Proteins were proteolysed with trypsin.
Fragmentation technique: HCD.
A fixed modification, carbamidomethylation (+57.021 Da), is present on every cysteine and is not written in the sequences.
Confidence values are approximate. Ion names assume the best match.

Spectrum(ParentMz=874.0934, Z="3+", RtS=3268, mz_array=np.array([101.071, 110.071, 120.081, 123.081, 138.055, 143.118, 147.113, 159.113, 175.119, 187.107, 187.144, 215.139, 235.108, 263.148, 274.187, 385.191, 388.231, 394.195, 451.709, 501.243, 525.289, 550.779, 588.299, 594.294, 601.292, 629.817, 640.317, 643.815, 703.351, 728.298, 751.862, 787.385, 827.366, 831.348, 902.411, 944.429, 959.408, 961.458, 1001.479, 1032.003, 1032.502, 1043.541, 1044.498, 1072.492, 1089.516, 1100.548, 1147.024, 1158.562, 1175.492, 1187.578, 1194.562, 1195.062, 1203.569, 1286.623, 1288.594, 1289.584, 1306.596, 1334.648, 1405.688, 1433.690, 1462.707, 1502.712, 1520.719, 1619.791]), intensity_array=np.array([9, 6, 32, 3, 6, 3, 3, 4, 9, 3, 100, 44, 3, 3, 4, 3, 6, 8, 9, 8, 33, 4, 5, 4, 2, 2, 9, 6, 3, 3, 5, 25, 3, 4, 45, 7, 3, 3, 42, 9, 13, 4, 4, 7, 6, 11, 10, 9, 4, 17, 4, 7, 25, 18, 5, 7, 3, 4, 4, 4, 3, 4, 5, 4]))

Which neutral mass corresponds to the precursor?
2619.258 Da, where the mass equals 3 times (m/z − 1.00728).

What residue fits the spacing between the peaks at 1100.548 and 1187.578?
The residue matching the gap of 87.030 is serine (S), residue mass 87.032.

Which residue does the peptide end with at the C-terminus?
R, arginine.

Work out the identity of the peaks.
175.119  y1 +R
274.187  y2 +V
388.231  y3 +N
525.289  y4 +H
263.148  y4++
640.317  y5 +N(+0.98)
787.385  y6 +F
394.195  y6++
902.411  y7 +D
451.709  y7++
1001.479  y8 +V
501.243  y8++
1100.548  y9 +V
550.779  y9++
1187.578  y10 +S
594.294  y10++
1334.648  y11 +F
1462.707  y12 +Q
1032.003  y17++
1089.516  y18++ +D
1147.024  y19++ +D
1203.569  y20++ +L
215.139  b2 +TI
1043.541  b9
1158.562  b10 +D
1286.623  b11 +Q
643.815  b11++
1433.690  b12 +F
1520.719  b13 +S
1619.791  b14 +V
1194.562  y20-H2O++
1195.062  y20-NH3++
1502.712  b13-H2O
751.862  b13-H2O++
187.144  a2
1405.688  a12
159.113  int. SV-CO
187.107  int. SV
235.108  int. FS
101.071  immonium Q
110.071  immonium H
120.081  immonium F
1032.502  y17++ isotope

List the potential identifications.
TILDDLRTDDQFSVVDFN(+0.98)HNVR
ID confidence: 99%
Other candidates: none found

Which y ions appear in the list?
y1, y2, y3, y4, y5, y6, y7, y8, y9, y10, y11, y12, y17, y18, y19 and y20.

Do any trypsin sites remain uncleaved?
The count is 1, after R7.

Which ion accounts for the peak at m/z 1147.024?
At m/z 1147.024 the ion is y19++, which denotes the last 19 residues (DDLRTDDQFSVVDFNHNVR), charge 2+.

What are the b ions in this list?
b2, b9, b10, b11, b12, b13 and b14.